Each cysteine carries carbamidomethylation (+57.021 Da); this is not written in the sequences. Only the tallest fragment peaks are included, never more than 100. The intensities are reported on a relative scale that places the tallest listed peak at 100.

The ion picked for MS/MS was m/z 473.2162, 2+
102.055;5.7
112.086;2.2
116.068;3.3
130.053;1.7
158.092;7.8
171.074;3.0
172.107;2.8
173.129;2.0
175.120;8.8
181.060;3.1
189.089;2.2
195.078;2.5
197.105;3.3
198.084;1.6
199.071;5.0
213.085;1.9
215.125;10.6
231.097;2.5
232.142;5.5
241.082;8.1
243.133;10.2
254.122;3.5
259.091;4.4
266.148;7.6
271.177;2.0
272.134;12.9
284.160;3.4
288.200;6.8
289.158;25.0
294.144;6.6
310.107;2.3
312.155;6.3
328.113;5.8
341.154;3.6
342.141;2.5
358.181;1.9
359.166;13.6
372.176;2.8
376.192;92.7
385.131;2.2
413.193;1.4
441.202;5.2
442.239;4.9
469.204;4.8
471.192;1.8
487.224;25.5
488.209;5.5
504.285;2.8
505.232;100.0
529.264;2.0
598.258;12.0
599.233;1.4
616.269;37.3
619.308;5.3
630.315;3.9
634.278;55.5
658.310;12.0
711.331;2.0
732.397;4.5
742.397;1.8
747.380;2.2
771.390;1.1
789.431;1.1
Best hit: [Gln->pyro-Glu]-QSLEESGGR
Posterior probability: 0.99
Could also be: none
PTMs: cyclisation to pyroglutamate on the N-terminus | Precursor mass error: -2.2 ppm | Intensity explained: 78% | Backbone bonds with an ion: 7 of 8 | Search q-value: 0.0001 | Neutral mass: 944.418 Da | Order taken from the database: Q1-S2
Assignments:
immonium E 102.06
immonium R-NH3 112.09
y1-NH3 158.09
a2 171.07
y1 175.12
b2-H2O 181.06
b2 199.07
internal-EE-CO 231.10
y2 232.14
internal-EE-H2O 241.08
internal-LE 243.13
internal-EE 259.09
y3-NH3 272.13
a3 284.16
y3 289.16
b3-H2O 294.14
b3 312.16
y4-H2O 358.18
y4-NH3 359.17
internal-LEE 372.18
y4 376.19
b4 441.20
y5-H2O 487.22
y5-NH3 488.21
y5 505.23
y6-H2O 616.27
y6 634.28

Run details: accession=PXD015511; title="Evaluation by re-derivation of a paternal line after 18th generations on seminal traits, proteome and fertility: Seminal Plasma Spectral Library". Taxonomy: Oryctolagus cuniculus. Proteolysis was carried out with trypsin. For these measurements the instrument was TripleTOF 5600.